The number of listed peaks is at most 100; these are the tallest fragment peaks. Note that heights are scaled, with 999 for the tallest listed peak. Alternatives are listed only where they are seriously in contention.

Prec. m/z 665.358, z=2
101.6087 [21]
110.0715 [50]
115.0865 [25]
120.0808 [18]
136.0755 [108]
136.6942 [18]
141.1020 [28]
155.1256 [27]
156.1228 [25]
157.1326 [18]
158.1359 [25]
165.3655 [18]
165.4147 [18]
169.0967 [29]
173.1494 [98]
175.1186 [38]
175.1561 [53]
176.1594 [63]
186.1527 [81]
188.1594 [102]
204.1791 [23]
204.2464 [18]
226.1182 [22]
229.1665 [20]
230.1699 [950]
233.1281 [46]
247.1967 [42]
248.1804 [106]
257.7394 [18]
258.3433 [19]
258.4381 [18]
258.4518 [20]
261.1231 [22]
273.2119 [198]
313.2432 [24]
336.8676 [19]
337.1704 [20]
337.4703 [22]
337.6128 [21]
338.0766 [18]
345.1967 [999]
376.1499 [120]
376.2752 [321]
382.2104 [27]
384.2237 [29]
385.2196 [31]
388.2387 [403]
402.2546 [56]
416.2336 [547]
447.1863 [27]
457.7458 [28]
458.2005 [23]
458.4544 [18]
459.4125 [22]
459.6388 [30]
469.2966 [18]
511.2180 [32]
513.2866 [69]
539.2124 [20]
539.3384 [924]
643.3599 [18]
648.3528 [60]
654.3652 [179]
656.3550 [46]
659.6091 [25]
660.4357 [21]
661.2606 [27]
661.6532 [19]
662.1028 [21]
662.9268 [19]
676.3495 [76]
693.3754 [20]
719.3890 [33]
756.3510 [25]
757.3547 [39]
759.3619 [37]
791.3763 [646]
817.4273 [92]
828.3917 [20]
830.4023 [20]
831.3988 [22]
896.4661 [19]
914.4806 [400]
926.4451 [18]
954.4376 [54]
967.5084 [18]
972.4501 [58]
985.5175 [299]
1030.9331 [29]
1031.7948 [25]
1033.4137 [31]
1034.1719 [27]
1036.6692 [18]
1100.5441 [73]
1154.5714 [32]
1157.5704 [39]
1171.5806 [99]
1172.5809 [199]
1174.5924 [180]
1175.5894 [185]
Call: [+229.1629]-DAPYDYK[+229.1629] - firm
PTMs: a TMT 6/10/11-plex tag on the N-terminus and a TMT 6/10/11-plex tag on K7
Monoisotopic mass: 1328.7018 Da
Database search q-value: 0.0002
Order not shown by the fragments: none
Interpreted peaks: {"b1": 345.1967, "cleaved tag": 230.1699, "y2": 539.3384, "b5": 791.3763, "b2": 416.2336, "a2": 388.2387, "y5": 914.4806, "y1": 376.2752, "y6": 985.5175, "y3": 654.3652, "int. PYD": 376.1499, "imm(Y)": 136.0755, "y4": 817.4273, "b4": 676.3495, "b3": 513.2866, "a4": 648.3528, "b6": 954.4376, "precursor-H2O(2+)": 656.3550, "int. PY-CO": 233.1281, "int. AP": 169.0967, "y5(2+)": 457.7458, "int. AP-CO": 141.1020, "int. APYD": 447.1863, "int. PY": 261.1231, "int. PYDY": 539.2124, "y5-H2O": 896.4661, "y6-H2O": 967.5084, "a6": 926.4451}

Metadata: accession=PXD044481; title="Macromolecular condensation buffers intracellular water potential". Organism: Mus musculus. Experimental condition: material: primary lung fibroblasts; tmt channels: control, hypoosmotic, hyperosmotic, low temperature, high temperature (duplicates) mixed in one run. Protease for the digest: trypsin. Run on Q Exactive, fragmented with HCD.